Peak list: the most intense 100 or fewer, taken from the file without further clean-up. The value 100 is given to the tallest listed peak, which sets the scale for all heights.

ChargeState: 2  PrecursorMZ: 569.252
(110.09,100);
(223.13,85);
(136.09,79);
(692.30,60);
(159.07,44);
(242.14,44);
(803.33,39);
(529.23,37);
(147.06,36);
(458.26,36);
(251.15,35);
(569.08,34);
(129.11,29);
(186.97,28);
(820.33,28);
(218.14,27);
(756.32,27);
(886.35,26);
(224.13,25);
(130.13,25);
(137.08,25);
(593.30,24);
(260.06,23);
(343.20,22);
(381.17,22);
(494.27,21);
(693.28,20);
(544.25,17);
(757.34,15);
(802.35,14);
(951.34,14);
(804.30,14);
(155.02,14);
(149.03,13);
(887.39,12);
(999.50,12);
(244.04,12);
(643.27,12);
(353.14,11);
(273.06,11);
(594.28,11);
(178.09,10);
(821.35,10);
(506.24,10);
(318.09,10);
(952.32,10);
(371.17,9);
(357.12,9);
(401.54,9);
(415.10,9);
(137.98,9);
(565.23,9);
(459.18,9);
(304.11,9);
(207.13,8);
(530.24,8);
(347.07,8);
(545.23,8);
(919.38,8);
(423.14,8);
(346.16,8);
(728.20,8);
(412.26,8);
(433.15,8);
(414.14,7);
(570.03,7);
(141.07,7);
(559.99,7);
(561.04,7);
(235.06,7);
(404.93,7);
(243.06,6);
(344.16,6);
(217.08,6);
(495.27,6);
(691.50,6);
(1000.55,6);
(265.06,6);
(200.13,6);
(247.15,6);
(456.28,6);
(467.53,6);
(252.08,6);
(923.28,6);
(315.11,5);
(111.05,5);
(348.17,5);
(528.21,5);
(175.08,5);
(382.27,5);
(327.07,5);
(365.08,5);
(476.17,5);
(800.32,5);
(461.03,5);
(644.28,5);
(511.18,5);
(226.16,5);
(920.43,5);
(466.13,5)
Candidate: DAMQYASESK[+8.0142]
Confidence: firm, 99%
PTMs: a heavy SILAC label on K10 | Chemical formula: C40[13C]6H72N10[15N]2O19S | Calculated monoisotopic mass: 1136.4899 Da | Bond coverage: 8 of 9 | From protein: Clathrin heavy chain 1 (CLTC, Q00610) | Location: 1536-1545 | Observed mass: 1136.489 Da | Order not shown by the fragments: D1-A2
Annotation: 155.02 (y1), 242.14 (y2), 371.17 (y3), 458.26 (y4), 529.23 (y5), 265.06 (y5(2+)), 692.30 (y6), 820.33 (y7), 951.34 (y8), 476.17 (y8(2+)), 186.97 (b2), 318.09 (b3), 353.14 (y3-H2O), 511.18 (y5-H2O), 802.35 (y7-H2O), 803.33 (y7-NH3), 159.07 (a2), 136.09 (Imm-Y), 459.18 (y4 13C), 530.24 (y5 13C), 693.28 (y6 13C), 804.30 (y7-NH3 13C), 821.35 (y7 13C), 952.32 (y8 13C)

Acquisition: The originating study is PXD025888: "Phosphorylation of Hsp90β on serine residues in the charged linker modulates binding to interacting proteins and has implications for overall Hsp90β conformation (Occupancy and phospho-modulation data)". Species of origin: Homo sapiens. Data were collected on Orbitrap Fusion. Low-resolution MS/MS; allow 0.5 m/z on fragment masses.